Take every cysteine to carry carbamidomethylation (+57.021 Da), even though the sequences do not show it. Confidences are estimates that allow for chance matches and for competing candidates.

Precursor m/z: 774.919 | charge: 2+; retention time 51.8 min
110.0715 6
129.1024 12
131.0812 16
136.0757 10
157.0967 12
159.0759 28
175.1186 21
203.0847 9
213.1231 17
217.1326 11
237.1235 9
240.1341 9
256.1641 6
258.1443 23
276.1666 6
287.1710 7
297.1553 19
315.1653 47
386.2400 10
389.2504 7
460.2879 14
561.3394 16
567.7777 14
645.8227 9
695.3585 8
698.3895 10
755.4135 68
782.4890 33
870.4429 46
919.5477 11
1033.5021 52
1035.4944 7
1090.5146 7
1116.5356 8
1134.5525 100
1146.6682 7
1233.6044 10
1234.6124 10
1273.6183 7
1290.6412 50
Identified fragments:
175.12,y(1)
782.49,y(7)
919.55,y(8)
1146.67,y(10)
203.08,b(2)
110.07,H immonium
Likeliest peptide: AMAELNHPNIVAIR (90%)
Mods: none
Calculated monoisotopic mass: 1547.8242 Da
Share of listed intensity explained: 11%
Species: Streptococcus mutans
Precursor neutral mass: 1547.823 Da

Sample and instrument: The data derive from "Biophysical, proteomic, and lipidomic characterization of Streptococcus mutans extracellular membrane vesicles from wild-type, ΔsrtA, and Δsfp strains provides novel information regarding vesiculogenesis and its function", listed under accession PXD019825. Biological source: Streptococcus mutans serotype C. Recorded for this sample: material: cytoplasmic membrane; medium: Terleckyj defined medium; genotype: srtA deletion. Enzyme: trypsin. The instrument was Q Exactive HF.